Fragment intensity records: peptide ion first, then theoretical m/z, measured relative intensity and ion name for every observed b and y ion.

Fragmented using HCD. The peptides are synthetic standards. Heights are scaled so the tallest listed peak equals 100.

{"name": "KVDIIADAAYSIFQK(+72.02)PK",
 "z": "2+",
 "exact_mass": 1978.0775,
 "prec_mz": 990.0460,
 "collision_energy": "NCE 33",
 "msms": [[147.113,100,"y1"],[228.171,10,"b2"],[244.166,98,"y2"],[343.198,78,"b3"],[444.282,72,"y3"],[456.282,60,"b4"],[569.366,22,"b5"],[572.340,29,"y4"],[640.403,19,"b6"],[670.348,6,"y11(2+)"],[719.409,47,"y5"],[755.430,18,"b7"],[826.467,11,"b8"],[832.493,12,"y6"],[876.464,22,"y15(2+)"],[897.504,22,"b9"],[919.525,27,"y7"],[1060.567,9,"b10"],[1082.588,23,"y8"],[1147.599,13,"b11"],[1153.625,18,"y9"],[1224.662,23,"y10"],[1339.689,25,"y11"],[1410.726,44,"y12"],[1523.810,18,"y13"]]}

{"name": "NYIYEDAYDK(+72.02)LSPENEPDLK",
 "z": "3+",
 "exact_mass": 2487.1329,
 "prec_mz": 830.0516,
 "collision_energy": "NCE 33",
 "msms": [[147.113,88,"y1"],[260.197,79,"y2"],[278.114,89,"b2"],[391.198,66,"b3"],[471.232,26,"y8(2+)"],[472.277,72,"y4"],[715.362,28,"y6"],[941.457,100,"y8"],[1028.490,61,"y9"],[1141.573,24,"y10"]]}

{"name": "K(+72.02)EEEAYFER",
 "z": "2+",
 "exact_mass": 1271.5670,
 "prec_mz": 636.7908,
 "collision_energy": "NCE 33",
 "msms": [[175.119,100,"y1"],[304.162,6,"y2"],[330.166,30,"b2"],[451.230,12,"y3"],[459.209,11,"b3"],[614.293,14,"y4"],[685.330,20,"y5"],[814.373,13,"y6"],[943.416,28,"y7"],[1072.458,10,"y8"]]}

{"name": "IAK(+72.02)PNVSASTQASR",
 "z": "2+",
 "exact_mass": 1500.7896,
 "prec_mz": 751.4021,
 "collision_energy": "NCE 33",
 "msms": [[175.119,3,"y1"],[185.128,3,"b2"],[262.151,2,"y2"],[333.188,2,"y3"],[385.245,25,"b3"],[461.247,1,"y4"],[559.283,6,"y11(2+)"],[562.294,2,"y5"],[649.326,5,"y6"],[659.341,5,"y12(2+)"],[695.409,1,"b6"],[720.363,7,"y7"],[807.396,23,"y8"],[906.464,9,"y9"],[1020.507,10,"y10"],[1117.560,100,"y11"],[1317.676,2,"y12"]]}

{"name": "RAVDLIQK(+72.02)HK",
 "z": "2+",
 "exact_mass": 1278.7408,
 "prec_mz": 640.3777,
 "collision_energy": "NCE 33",
 "msms": [[147.113,18,"y1"],[284.172,52,"y2"],[442.241,68,"b4"],[484.288,20,"y3"],[498.795,13,"b8(2+)"],[555.325,19,"b5"],[567.325,23,"b9(2+)"],[612.346,8,"y4"],[668.409,28,"b6"],[796.468,67,"b7"],[838.515,23,"y6"],[996.584,100,"b8"],[1133.643,16,"b9"]]}